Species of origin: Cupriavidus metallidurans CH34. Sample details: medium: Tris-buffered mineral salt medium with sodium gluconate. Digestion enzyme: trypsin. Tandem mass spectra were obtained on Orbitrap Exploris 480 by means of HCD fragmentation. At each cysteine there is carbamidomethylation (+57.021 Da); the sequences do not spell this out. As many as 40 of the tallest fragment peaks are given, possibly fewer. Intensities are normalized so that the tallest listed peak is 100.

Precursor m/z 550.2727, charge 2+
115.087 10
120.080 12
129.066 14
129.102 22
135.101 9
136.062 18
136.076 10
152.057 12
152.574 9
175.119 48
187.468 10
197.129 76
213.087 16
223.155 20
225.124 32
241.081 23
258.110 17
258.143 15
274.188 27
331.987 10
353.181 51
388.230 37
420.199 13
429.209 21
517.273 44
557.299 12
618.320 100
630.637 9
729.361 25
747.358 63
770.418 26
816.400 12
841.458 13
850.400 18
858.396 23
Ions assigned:
175.119	y1
274.188	y2
388.230	y3
517.273	y4
618.320	y5
747.358	y6
225.124	b2
353.181	b3
858.396	y7-NH3
429.209	y7-H2O++
197.129	a2
258.110	internal QE
Likeliest peptide: [Gln->pyro-Glu]-QLQETENVR - 99%
Protein match: Long-chain-fatty-acid-CoA ligase (Acyl-CoA synthetase (AMP-forming)/AMP-acid ligase II) (fadD, Q1LK14)
Residues: 555-563
Organism: Cupriavidus metallidurans
Observed mass: 1098.531 Da
Stretches of unproven order: Q1-L2